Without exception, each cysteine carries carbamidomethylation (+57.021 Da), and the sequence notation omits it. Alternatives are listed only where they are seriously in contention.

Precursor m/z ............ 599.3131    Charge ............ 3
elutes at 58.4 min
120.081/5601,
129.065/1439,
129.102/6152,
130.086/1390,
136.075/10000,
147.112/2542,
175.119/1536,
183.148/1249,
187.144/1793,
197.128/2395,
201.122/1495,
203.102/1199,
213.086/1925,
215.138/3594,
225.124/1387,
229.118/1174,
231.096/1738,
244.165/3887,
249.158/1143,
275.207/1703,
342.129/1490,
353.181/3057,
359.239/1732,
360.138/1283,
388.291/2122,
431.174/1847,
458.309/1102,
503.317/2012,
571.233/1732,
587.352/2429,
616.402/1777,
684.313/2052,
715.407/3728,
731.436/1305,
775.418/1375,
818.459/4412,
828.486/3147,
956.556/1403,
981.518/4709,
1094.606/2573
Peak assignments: y1 (147.112) | y2 (275.207) | y3 (388.291) | y4 (503.317) | y5 (616.402) | y7 (818.459) | y8 (981.518) | y9 (1094.606) | b2 (129.065) | y1-18 (129.102) | y1-17 (130.086) | b6-18 (571.233) | b7-18 (684.313) | internal-TI-28 (187.144) | internal-TI-18 (197.128) | internal-DI-28 (201.122) | internal-TE-28 (203.102) | internal-TE-18 (213.086) | internal-TI (215.138) | internal-DI (229.118) | internal-TE (231.096) | internal-TEE-18 (342.129) | internal-TEE (360.138) | internal-SDID (431.174) | immonium Y (136.075)
Proposed peptide: AGTEETILYSDIDLKK 99%
Monoisotopic mass: 1794.9251 Da; Mass error: -4.2 ppm; Share of listed intensity explained: 65%; Bonds covered: 9 of 15; Observed mass: 1794.917 Da; Residues whose order the peaks leave open: A1-G2, T3-I7, S10-D11
Likely interfering peptide: ELQLQEVALR (2+, m/z 599.84): y1 (175.119) | y3 (359.239) | y4 (458.309) | y5 (587.352) | y6 (715.407) | y7 (828.486)

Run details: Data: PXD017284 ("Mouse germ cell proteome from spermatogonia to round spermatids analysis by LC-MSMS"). Sample organism: Mus musculus. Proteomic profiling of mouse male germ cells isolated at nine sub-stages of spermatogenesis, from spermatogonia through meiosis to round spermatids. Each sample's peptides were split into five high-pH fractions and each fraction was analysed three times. Recorded for this sample: material: male germ cells; fraction: fraction 1. Protein digestion was performed with trypsin. Spectra from Q Exactive HF, fragmentation method HCD.